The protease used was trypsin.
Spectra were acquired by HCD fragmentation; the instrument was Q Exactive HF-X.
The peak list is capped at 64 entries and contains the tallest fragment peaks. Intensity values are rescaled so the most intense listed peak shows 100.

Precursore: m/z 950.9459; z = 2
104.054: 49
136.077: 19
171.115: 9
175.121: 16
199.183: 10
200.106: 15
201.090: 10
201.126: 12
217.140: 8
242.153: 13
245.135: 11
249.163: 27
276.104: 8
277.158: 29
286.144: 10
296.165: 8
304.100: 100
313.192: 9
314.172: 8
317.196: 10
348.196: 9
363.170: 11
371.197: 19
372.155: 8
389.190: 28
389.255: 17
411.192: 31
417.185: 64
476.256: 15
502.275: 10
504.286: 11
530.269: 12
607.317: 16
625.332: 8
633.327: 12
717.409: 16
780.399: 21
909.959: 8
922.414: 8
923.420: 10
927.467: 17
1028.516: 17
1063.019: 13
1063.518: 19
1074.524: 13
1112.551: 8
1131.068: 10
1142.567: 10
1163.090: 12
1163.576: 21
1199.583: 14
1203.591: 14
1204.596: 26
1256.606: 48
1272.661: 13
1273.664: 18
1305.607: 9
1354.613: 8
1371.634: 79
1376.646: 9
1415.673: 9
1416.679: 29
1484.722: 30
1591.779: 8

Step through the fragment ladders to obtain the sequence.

Neutral mass 1899.877 Da (precursor m/z 950.9459, 2+).

y ions read from the C-terminal end; the starting point is water plus a proton (19.018):
y1 175.121: +156.103 = R
y3 389.255: +214.134 = a gap that fits L/I + T (order open)
y4 504.286: +115.031 = D
y5 633.327: +129.041 = E
y6 780.399: +147.072 = F
y7 927.467: +147.068 = F
y8 1028.516: +101.049 = T
y9 1142.567: +114.051 = N
y10 1199.583: +57.016 = G
y11 1256.606: +57.023 = G
y12 1371.634: +115.028 = D
y13 1484.722: +113.088 = L/I
Step from the last y ion to MH+: 416.16 = an unassigned stretch

b ladder, starting at 1.007 for a proton, read from the N-terminus:
b 304.100: +303.093 = an unassigned stretch
b 417.185: +113.085 = L/I
b 530.269: +113.084 = L/I

These steps get as far as <gap 303.093>LLDGGNTFFED<gap 214.134>R, leaving the gaps open. Mass does not tell L from I, so L stands for either.

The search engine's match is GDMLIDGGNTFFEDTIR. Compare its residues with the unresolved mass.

GDM weighs 303.089, for the gap of 303.093.
TI weighs 214.132, for the gap of 214.134.
Calculated mass 1899.867 Da; observed 1899.877 Da.

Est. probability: 90%
Peak identities: 104.054 (imm(M)); 175.121 (y1); 217.140 (internal ML-CO); 245.135 (internal ML); 276.104 (a3); 286.144 (internal IDG); 304.100 (b3); 363.170 (internal NTF); 389.190 (a4); 389.255 (y3); 417.185 (b4); 502.275 (a5); 504.286 (y4); 530.269 (b5); 633.327 (y5); 780.399 (y6); 927.467 (y7); 1028.516 (y8); 1142.567 (y9); 1199.583 (y10); 1256.606 (y11); 1354.613 (y12-NH3); 1371.634 (y12); 1484.722 (y13)
Further peaks fit a co-eluting peptide: AVAELPDPLAGPYDEWR, 2+, precursor 949.98. Ions: 171.115 (b2); 242.153 (b3); 371.197 (b4); 922.414 (y7); 1203.591 (y10); 1415.673 (y12)